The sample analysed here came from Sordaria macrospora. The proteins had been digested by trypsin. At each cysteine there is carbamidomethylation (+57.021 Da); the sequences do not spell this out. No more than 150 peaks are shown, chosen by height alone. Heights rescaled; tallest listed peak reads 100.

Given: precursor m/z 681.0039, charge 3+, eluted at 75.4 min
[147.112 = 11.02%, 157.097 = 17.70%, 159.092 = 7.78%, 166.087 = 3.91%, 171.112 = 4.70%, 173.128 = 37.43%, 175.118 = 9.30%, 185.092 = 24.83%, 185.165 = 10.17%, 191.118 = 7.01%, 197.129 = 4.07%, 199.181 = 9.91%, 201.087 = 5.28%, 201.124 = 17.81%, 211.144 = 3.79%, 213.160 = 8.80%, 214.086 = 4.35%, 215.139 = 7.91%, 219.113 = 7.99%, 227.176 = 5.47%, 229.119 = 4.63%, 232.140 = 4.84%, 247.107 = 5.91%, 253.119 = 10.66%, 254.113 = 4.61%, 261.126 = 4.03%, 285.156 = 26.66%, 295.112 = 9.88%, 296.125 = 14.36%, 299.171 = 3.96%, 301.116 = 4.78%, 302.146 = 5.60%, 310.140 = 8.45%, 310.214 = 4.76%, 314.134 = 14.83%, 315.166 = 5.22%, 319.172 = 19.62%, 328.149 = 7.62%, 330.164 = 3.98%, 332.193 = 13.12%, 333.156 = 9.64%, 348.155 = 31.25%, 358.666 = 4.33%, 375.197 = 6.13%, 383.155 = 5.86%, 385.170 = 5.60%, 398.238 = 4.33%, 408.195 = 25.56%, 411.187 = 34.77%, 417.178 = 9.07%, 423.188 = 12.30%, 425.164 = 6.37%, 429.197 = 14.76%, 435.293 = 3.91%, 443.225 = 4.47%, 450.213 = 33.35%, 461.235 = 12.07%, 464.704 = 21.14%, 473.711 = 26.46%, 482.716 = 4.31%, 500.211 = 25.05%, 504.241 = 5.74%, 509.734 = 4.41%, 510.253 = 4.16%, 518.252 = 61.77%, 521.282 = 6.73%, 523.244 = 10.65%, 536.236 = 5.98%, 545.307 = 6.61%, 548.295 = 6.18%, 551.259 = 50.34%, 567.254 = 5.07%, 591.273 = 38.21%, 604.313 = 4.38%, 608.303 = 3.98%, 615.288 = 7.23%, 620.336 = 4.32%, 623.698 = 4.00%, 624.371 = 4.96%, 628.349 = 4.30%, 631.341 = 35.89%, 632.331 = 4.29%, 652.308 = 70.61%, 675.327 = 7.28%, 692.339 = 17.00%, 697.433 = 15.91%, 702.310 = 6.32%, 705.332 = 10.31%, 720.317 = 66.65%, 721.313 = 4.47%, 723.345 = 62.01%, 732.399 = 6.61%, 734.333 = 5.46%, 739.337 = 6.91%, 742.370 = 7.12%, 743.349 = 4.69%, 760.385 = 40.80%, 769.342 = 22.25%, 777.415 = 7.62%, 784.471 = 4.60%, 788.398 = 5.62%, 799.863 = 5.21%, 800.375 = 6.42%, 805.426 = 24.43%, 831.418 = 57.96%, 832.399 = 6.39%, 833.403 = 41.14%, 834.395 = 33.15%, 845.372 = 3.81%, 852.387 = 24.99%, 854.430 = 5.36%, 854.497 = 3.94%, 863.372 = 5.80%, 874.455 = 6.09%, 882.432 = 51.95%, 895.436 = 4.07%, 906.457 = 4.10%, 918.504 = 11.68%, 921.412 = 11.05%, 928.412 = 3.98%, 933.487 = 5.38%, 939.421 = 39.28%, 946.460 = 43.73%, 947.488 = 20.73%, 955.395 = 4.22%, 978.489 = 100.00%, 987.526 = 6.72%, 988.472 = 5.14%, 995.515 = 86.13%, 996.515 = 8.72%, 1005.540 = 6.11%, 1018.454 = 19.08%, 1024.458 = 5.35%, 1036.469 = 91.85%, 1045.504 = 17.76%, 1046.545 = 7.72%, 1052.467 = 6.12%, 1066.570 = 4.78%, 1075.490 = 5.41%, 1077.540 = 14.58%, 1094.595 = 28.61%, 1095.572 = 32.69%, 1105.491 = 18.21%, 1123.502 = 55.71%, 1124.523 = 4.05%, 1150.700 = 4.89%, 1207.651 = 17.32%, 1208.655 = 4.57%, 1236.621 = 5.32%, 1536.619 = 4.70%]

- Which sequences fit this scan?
  VGQLFM(ox)IISPSEATTMSGR
Match confidence: very likely, 90%

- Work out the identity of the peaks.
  [(175.118, "y(1)+"), (232.140, "y(2)+"), (319.172, "y(3)+"), (450.213, "y(4)+"), (551.259, "y(5)+"), (652.308, "y(6)+"), (723.345, "y(7)+"), (852.387, "y(8)+"), (939.421, "y(9)+"), (1036.469, "y(10)+"), (1123.502, "y(11)+"), (157.097, "b(2)+"), (285.156, "b(3)+"), (398.238, "b(4)+"), (545.307, "b(5)+"), (692.339, "b(6)+"), (805.426, "b(7)+"), (918.504, "b(8)+"), (1005.540, "b(9)+"), (302.146, "y(3)-NH3+"), (705.332, "y(7)-H2O+"), (921.412, "y(9)-H2O+"), (1018.454, "y(10)-H2O+"), (509.734, "y(10)-H2O++"), (1105.491, "y(11)-H2O+"), (628.349, "b(6)-CH4SO+"), (788.398, "b(7)-NH3+"), (987.526, "b(9)-H2O+"), (296.125, "int(PSE-H2O)"), (299.171, "int(GQL)"), (314.134, "int(PSE)"), (385.170, "int(PSEA)"), (408.195, "int(LFM(ox))")]

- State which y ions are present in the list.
  y1, y2, y3, y4, y5, y6, y7, y8, y9, y10 and y11.

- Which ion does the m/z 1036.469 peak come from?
  You are looking at y(10)+ at m/z 1036.469, which corresponds to the last 10 residues (PSEATTMSGR), charge 1+.